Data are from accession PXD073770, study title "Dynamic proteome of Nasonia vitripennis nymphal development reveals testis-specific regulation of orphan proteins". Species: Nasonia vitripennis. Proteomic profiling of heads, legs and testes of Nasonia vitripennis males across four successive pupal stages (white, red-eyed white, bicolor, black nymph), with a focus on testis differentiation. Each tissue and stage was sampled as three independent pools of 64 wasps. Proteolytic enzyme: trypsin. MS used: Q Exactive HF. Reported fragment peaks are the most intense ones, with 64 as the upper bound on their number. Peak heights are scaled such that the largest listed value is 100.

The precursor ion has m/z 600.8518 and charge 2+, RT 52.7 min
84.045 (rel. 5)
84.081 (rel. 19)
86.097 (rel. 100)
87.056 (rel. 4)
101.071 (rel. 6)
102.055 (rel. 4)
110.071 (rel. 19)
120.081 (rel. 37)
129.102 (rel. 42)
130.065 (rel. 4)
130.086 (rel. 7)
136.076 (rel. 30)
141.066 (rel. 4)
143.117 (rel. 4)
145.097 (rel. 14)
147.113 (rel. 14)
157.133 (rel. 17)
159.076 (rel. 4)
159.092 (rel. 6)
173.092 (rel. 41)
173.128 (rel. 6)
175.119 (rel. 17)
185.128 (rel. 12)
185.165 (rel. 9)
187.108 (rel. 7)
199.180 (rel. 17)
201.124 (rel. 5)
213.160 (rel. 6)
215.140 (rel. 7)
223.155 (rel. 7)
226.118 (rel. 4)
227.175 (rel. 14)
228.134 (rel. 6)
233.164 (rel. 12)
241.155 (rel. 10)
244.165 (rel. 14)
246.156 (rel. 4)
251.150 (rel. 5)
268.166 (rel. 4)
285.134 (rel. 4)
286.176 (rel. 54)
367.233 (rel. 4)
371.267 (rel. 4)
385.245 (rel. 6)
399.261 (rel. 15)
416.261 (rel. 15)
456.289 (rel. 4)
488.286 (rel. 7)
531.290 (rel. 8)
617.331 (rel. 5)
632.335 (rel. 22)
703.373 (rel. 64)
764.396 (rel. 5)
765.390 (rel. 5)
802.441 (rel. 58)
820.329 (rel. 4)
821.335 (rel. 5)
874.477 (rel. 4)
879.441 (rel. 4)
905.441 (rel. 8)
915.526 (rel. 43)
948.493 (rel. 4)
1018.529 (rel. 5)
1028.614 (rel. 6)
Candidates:
1. TAILVATDVAAR (prob. 0.99)
Chemical formula: C52H93N15O17
Monoisotopic mass: 1199.6874 Da
Intensity explained: 61%
Bond coverage: 9 of 11
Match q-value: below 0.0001
Taxon: Nasonia vitripennis
Order taken from the database: T1-A2, V9-A10
Peak identities:
- 86.097: immonium L/I
- 145.097: a2
- 157.133: int AI-CO
- 173.092: b2
- 175.119: y1
- 185.128: int AI
- 185.165: int LV-CO
- 199.180: int IL-CO
- 213.160: int LV
- 227.175: int IL
- 246.156: y2
- 268.166: b3-H2O
- 286.176: b3
- 371.267: a4
- 385.245: int LVAT
- 399.261: b4
- 416.261: y4
- 531.290: y5
- 632.335: y6
- 703.373: y7
- 802.441: y8
- 915.526: y9
- 1028.614: y10